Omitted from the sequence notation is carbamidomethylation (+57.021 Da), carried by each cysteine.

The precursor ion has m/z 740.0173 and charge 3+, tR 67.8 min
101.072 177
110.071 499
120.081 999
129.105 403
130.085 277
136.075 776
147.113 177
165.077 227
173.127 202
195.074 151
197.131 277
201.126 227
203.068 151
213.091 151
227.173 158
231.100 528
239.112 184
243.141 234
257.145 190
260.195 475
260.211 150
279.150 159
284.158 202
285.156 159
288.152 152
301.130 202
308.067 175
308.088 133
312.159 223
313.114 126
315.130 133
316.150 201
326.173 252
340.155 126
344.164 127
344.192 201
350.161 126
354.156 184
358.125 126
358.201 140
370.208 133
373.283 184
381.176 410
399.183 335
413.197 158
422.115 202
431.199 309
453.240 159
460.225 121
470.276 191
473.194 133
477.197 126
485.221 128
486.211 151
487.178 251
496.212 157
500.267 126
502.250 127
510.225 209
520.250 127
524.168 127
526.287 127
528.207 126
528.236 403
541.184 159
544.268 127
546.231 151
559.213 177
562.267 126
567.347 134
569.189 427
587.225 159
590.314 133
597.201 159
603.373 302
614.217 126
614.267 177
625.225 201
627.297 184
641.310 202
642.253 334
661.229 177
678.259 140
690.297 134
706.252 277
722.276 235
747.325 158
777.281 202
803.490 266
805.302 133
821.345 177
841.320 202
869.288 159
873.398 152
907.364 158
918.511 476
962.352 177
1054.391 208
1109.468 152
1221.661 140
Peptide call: M[Oxidation]CNFHYQGFVDSITELLK - almost certain
Modified residues: oxidation on M1
Formula: C99H148N24O30S2
Precursor error: +3.0 ppm
Protein match: Exocyst complex component 6B (Exoc6b, A6H5Z3)
Location: 66-83
Peak assignments:
101.07 → imm. Q
110.07 → imm. H
120.08 → imm. F
130.09 → y1-NH3
136.08 → imm. Y
147.11 → y1
260.20 → y2
316.15 → internal DSI
373.28 → y3
422.12 → b3
486.21 → internal HYQG
559.21 → internal CNFH
569.19 → b4
603.37 → y5
642.25 → b10-NH3^2+
706.25 → b5
803.49 → y7
918.51 → y8
1054.39 → b8
1221.66 → y11

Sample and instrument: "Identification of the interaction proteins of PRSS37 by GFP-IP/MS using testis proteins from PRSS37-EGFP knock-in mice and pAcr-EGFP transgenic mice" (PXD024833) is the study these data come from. The material is from Mus musculus. Sample details: material: testis; genotype: PRSS37-EGFP knock-in heterozygous; extract: anti-GFP immunoprecipitation. The proteins were cleaved with trypsin. Mass spectrometer used: TripleTOF 5600.